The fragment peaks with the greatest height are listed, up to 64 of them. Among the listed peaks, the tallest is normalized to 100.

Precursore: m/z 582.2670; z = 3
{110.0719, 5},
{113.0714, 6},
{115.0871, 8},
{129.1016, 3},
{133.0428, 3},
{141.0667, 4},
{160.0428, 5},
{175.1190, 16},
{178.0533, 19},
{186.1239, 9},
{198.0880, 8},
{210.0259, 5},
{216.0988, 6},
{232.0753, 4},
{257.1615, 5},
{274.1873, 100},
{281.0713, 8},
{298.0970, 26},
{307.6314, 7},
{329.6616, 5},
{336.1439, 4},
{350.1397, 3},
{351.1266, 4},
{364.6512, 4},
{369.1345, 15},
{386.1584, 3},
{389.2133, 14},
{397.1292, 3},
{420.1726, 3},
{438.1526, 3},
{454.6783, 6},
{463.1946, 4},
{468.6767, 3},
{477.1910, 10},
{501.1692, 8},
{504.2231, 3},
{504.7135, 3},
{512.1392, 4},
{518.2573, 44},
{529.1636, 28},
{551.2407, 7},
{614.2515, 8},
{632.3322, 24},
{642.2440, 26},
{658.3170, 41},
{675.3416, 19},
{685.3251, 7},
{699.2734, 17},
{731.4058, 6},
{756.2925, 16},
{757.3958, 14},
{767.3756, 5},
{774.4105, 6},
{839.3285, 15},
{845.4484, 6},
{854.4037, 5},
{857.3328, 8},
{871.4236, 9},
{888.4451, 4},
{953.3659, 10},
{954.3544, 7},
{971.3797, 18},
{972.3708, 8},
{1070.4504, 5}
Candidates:
- C[+57.0215]HAC[+57.0215]IGGTNVR[+0.9840]EDVR: strong
Mods: carbamidomethylation on C1, carbamidomethylation on C4 and citrullination on R11; Elemental formula: C68H113N25O25S2; Precursor error: +0.6 ppm; Explained intensity: 73%; Cleavages seen: 13 of 14; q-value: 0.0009; Observed mass: 1743.779 Da; Residues the ladder does not order: C1-H2
Interpreted peaks:
110.0719 → imm. H
133.0428 → a(1)
175.1190 → y(1)
198.0880 → TN-H2O internal
216.0988 → TN internal
232.0753 → AC[+57.0215] internal
257.1615 → y(2)-NH3
274.1873 → y(2)
298.0970 → b(2)
329.6616 → y(5)-NH3 2+
350.1397 → b(6) 2+
351.1266 → b(3)-H2O
369.1345 → b(3)
389.2133 → y(3)
420.1726 → b(8)-H2O 2+
477.1910 → b(9)-H2O 2+
501.1692 → a(4)
518.2573 → y(4)
529.1636 → b(4)
614.2515 → a(5)
642.2440 → b(5)
658.3170 → y(5)-NH3
675.3416 → y(5)
699.2734 → b(6)
756.2925 → b(7)
774.4105 → y(6)
839.3285 → b(8)-H2O
857.3328 → b(8)
871.4236 → y(7)-NH3
888.4451 → y(7)
953.3659 → b(9)-H2O
954.3544 → b(9)-NH3
971.3797 → b(9)
1070.4504 → b(10)

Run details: Protein digestion was performed with trypsin. Spectra were acquired by HCD fragmentation; the instrument was Q Exactive.